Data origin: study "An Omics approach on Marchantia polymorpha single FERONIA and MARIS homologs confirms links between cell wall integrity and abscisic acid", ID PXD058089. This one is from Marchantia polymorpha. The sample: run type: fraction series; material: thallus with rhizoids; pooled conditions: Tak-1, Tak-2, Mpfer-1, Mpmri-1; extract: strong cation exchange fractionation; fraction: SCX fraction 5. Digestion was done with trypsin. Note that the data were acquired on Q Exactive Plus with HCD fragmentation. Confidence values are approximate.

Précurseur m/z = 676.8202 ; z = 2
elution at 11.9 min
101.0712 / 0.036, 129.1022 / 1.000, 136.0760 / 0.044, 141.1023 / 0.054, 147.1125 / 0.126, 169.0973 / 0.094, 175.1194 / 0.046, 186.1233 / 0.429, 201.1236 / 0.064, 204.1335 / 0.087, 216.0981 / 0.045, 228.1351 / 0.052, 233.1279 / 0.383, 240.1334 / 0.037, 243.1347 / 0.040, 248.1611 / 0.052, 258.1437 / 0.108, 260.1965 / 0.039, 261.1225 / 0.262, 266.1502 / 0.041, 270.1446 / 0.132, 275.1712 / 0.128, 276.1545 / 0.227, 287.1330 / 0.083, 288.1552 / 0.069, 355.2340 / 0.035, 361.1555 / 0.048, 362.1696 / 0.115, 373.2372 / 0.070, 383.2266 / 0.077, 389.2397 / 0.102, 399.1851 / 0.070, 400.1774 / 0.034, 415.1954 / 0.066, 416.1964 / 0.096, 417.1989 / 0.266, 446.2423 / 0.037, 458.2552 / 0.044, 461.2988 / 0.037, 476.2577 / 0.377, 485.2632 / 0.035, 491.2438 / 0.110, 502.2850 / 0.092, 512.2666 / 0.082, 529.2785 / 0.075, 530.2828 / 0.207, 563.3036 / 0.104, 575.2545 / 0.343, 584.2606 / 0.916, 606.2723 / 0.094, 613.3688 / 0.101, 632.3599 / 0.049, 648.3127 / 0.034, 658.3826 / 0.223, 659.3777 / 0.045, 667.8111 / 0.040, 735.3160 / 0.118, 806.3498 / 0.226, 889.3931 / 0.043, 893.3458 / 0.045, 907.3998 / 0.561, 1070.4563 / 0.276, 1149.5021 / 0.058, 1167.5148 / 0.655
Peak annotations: 147.1125 [y1+ +K] | 204.1335 [y2+ +G] | 275.1712 [y3+ +A] | 491.2438 [y5+ +SE] | 606.2723 [y6+ +D] | 735.3160 [y7+ +E] | 806.3498 [y8+ +A] | 907.3998 [y9+ +T] | 1070.4563 [y10+ +Y] | 1167.5148 [y11+ +P] | 584.2606 [y11++] | 648.3127 [y12++ +K] | 186.1233 [b2+ +GK] | 446.2423 [b4+ +PY] | 1149.5021 [b11+] | 575.2545 [b11++] | 129.1022 [y1-H2O+] | 258.1437 [y3-NH3+] | 889.3931 [y9-H2O+] | 169.0973 [b2-NH3+] | 266.1502 [b3-NH3+] | 529.2785 [b5-H2O+] | 667.8111 [precursor-H2O++] | 233.1279 [int. PY-CO] | 261.1225 [int. PY] | 362.1696 [int. PYT] | 136.0760 [immonium Y]
Possible sequences:
  GKPYTAEDSEAGK: almost certain
Modifications: none
Calculated monoisotopic mass: 1351.6256 Da
Intensity explained: 66%
Bond coverage: 11 of 12
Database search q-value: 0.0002
Protein match: Uncharacterized protein (AXG93_632s1170, A0A176WHR2)
Residues: 87-99
Taxon: Marchantia polymorpha
Order not shown by the fragments: S9-E10